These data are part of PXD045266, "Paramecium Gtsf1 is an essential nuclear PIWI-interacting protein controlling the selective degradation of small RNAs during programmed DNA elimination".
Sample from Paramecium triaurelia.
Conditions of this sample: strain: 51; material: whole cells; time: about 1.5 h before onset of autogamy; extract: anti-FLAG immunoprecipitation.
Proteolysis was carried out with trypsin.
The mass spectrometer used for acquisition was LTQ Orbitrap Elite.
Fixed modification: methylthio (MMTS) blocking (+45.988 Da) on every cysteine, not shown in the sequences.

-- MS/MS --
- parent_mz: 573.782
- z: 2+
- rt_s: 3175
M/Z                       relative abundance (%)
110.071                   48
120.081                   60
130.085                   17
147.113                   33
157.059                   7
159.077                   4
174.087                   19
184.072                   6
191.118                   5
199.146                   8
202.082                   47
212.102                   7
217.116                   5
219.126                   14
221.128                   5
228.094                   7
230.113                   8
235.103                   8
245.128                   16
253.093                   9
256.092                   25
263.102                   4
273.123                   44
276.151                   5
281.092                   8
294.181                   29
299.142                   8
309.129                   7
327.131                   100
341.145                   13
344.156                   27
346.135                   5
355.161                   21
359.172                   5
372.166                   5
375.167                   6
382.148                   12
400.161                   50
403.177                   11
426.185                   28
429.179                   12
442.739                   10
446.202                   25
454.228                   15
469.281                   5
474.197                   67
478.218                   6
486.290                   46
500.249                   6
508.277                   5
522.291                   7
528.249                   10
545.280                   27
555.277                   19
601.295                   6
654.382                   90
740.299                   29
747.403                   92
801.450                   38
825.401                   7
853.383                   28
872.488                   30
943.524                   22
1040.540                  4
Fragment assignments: 747.403: y6 | 120.081: imm(F) | 400.161: b3 | 110.071: imm(H) | 147.113: y1 | 740.299: b6 | 294.181: y2 | 853.383: b7 | 130.085: y1-NH3 | 454.228: int PQDI | 341.145: int PQD | 382.148: b3-H2O | 442.739: y7++ | 522.291: y4 | 500.249: y8++ | 601.295: int PQDIF | 372.166: a3 | 263.102: b2
Leading candidate: FDHPQDIFK (99%)
Modified residues: none; Elemental formula: C54H75N13O15; Calculated mass: 1145.5506 Da; Share of listed intensity explained: 34%; Backbone bonds with an ion: 7 of 8; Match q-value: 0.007; Neutral mass: 1145.549 Da